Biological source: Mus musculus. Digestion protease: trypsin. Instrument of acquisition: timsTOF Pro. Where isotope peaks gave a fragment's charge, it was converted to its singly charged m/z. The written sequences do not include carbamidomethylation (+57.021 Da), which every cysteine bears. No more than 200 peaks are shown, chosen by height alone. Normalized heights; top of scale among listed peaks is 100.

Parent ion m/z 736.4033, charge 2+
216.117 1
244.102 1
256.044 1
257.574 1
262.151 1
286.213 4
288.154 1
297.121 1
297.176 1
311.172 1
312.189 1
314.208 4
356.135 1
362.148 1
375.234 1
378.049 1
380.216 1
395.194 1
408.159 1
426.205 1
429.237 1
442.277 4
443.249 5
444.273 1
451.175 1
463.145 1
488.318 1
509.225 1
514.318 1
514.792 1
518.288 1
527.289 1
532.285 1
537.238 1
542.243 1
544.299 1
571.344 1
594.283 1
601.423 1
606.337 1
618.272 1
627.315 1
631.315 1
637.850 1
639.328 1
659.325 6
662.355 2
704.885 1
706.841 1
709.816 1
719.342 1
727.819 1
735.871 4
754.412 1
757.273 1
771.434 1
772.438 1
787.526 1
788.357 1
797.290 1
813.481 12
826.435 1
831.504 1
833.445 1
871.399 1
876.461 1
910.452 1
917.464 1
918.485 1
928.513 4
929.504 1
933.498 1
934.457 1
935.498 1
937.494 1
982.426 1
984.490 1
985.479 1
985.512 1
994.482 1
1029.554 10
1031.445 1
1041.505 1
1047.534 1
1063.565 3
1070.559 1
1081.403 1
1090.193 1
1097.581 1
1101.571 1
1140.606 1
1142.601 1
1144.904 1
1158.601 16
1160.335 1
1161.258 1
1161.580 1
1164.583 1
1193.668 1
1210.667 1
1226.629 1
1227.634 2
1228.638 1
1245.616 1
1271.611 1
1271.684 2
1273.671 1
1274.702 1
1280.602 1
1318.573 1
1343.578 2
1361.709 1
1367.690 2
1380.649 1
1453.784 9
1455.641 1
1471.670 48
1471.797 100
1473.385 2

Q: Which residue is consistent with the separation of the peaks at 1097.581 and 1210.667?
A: Peak-to-peak difference 113.086; matches leucine or isoleucine (L/I), residue mass 113.084.

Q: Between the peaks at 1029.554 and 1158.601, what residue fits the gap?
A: Between the peaks lies a gap of 129.047, matching glutamate (E), for which the residue mass is 129.043.

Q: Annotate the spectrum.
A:
* 262.151 = y2
* 375.234 = y3
* 488.318 = y4
* 813.481 = y7
* 928.513 = y8
* 1029.554 = y9
* 1158.601 = y10
* 1271.684 = y11
* 314.208 = b2
* 443.249 = b3
* 544.299 = b4
* 659.325 = b5
* 871.399 = b7
* 984.490 = b8
* 1097.581 = b9
* 1210.667 = b10
* 1140.606 = y10-H2O
* 297.176 = b2-NH3
* 286.213 = a2
* 1471.797 = parent

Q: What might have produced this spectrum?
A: K(+72.02)LETDPDIIISR (confidence 90%)

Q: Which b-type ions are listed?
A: b2, b3, b4, b5, b7, b8, b9 and b10.